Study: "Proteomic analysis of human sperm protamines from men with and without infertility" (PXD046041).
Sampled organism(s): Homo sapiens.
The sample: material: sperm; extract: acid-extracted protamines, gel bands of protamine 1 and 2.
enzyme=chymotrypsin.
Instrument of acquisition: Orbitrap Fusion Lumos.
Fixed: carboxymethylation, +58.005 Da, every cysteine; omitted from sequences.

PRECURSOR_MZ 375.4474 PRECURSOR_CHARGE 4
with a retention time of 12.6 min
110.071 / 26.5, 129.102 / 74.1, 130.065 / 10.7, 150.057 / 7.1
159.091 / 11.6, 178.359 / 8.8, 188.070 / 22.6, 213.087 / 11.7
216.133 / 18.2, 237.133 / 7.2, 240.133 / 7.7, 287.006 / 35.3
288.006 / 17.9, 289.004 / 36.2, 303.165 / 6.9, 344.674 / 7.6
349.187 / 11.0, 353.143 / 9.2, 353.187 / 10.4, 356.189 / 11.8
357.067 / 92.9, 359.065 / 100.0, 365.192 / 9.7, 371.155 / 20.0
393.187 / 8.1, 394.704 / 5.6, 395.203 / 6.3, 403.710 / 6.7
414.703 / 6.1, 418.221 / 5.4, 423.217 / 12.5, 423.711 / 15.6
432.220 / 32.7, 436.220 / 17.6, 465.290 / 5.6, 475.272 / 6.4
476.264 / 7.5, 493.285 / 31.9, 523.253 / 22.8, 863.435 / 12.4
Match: KQVHPDTGISSKAM (confidence 0.99)
Mods: none; Formula: C63H107N19O21S; Backbone bonds with an ion: 8 of 13; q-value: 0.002; Observed mass: 1497.760 Da; Order taken from the database: K1-H4, P5-D6, K12-A13
Peak annotations: 150.057 y1+, 349.187 y3+, 436.220 y4+, 523.253 y5+, 493.285 b4+, 353.187 b6++, 403.710 b7++, 863.435 b8+, 432.220 b8++, 240.133 b2-NH3+, 475.272 b4-H2O+, 476.264 b4-NH3+, 344.674 b6-NH3++, 394.704 b7-H2O++, 395.203 b7-NH3++, 423.217 b8-H2O++, 423.711 b8-NH3++, 465.290 a4+, 303.165 int SSK, 365.192 int QVH, 371.155 int PDTG, 110.071 imm(H)